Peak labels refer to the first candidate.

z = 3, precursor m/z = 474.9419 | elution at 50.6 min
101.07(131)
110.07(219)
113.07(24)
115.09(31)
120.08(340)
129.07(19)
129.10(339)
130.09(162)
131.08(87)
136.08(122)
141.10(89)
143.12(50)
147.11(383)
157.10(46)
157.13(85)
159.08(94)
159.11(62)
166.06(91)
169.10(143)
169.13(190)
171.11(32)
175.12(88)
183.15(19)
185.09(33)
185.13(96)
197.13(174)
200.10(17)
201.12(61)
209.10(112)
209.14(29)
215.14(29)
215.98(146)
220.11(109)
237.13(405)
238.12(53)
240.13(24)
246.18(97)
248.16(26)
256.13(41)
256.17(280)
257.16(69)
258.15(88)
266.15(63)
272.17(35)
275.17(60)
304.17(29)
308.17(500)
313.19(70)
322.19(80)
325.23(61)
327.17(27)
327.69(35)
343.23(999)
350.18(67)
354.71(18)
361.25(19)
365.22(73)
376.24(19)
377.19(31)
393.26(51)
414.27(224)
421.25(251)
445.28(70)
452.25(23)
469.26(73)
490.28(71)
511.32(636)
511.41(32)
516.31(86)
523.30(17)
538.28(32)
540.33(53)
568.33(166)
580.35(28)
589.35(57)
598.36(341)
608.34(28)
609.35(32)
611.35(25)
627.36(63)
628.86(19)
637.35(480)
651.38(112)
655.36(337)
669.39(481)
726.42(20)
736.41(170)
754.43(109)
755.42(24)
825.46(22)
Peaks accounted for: 343.23 y3, 511.32 y5, 308.17 b3, 669.39 y7, 637.35 b6-H2O, 237.13 b2, 147.11 y1, 598.36 y6, 120.08 Imm-F, 129.10 y1-H2O, 655.36 b6, 256.17 y5 2+, 421.25 b4, 414.27 y4, 110.07 Imm-H, 169.13 int. PV-CO, 197.13 int. PV, 736.41 b7-H2O, 568.33 b5, 130.09 y1-NH3, 169.10 int. PA, 651.38 y7-H2O, 209.10 int. HA, 754.43 b7, 246.18 y2, 185.13 int. AL, 159.08 int. AS, 141.10 int. PA-CO, 258.15 int. SVA, 131.08 int. AS-CO, 157.13 int. AL-CO, 322.19 int. HAL, 365.22 int. PAPV, 469.26 int. HALF, 627.36 a6, 266.15 int. PAP, 325.23 y3-H2O, 540.33 a5, 393.26 a4, 143.12 int. VA-CO, 157.10 int. SP-CO, 185.09 int. SP, 171.11 int. VA, 209.14 a2, 580.35 y6-H2O, 327.17 int. ASPA, 240.13 int. SVA-H2O, 825.46 b8
Assignment: VHALFSVASPAPVK [secure, 99%]
Modified residues: none | Molecular formula: C67H107N17O17 | Error: +0.6 ppm | Protein match: 4-hydroxy-tetrahydrodipicolinate synthase (dapA, Q8DUE5) | Neutral mass: 1421.804 Da | Order not shown by the fragments: V1-H2

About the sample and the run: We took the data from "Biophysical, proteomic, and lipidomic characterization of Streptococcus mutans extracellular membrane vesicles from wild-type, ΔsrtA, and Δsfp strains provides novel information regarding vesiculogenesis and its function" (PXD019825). Organism(s): Streptococcus mutans serotype C. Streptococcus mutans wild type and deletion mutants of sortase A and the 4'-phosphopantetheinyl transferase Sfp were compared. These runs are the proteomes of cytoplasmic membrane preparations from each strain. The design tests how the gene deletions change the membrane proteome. Sample details: material: cytoplasmic membrane; medium: Terleckyj defined medium; genotype: srtA deletion. Protease: trypsin. Spectra from Q Exactive HF.